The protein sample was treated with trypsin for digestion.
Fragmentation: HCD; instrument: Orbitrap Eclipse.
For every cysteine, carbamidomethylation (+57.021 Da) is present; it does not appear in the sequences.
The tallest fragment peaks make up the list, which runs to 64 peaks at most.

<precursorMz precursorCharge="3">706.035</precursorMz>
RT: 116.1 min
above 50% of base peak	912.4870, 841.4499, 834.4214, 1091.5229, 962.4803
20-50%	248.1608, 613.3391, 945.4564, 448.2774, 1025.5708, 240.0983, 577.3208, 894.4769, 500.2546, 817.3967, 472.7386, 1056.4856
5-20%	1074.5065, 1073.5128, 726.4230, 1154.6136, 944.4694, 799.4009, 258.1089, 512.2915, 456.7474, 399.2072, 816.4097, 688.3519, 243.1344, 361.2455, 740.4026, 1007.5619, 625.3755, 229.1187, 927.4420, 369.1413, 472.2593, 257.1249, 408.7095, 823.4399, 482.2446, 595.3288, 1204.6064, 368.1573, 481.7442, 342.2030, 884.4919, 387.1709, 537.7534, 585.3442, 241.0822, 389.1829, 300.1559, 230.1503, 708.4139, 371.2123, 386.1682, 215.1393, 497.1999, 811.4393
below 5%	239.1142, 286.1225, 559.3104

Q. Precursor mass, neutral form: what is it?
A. 2115.083 Da; that is (m/z − 1.00728) times 3.

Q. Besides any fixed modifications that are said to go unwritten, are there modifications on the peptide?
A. No.

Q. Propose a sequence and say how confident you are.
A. TPMGIILDALEQQEESITK
Probability correct: 0.99
Next best: -

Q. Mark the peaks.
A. y2 248.16, y3 361.25, y4 448.28, y5 577.32, y7 834.42, y8 962.48, y8++ 481.74, y9 1091.52, y10 1204.61, b4 387.17, b5 500.25, b6 613.34, b7 726.42, b8 841.45, b9 912.49, b10 1025.57, b11 1154.61, y2-H2O 230.15, y5-H2O 559.31, y6-H2O 688.35, y7-H2O 816.41, y7-NH3 817.40, y7-H2O++ 408.71, y8-H2O 944.47, y8-NH3 945.46, y8-H2O++ 472.74, y9-H2O 1073.51, y9-NH3 1074.51, y9-NH3++ 537.75, b5-H2O 482.24, b6-H2O 595.33, b7-H2O 708.41, b8-H2O 823.44, b9-H2O 894.48, b10-H2O 1007.56, a5 472.26, a6 585.34, a9 884.49, internal IT 215.14, internal LD 229.12, internal EQ-H2O 240.10, internal LE 243.13, internal QQ 257.12, internal EQ 258.11, internal PMG 286.12, internal LDA 300.16, internal ILD 342.20, internal EQQ-H2O 368.16, internal EQQ 386.17, internal PMGI 399.21, internal PMGII 512.29, internal PMGIIL 625.38

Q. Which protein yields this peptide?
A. PRA1 family protein (Arl6ip5, G3GS61), residues 160 to 178.

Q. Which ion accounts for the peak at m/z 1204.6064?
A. The signal at m/z 1204.6064 corresponds to y10, namely the last 10 residues (LEQQEESITK), charge 1+.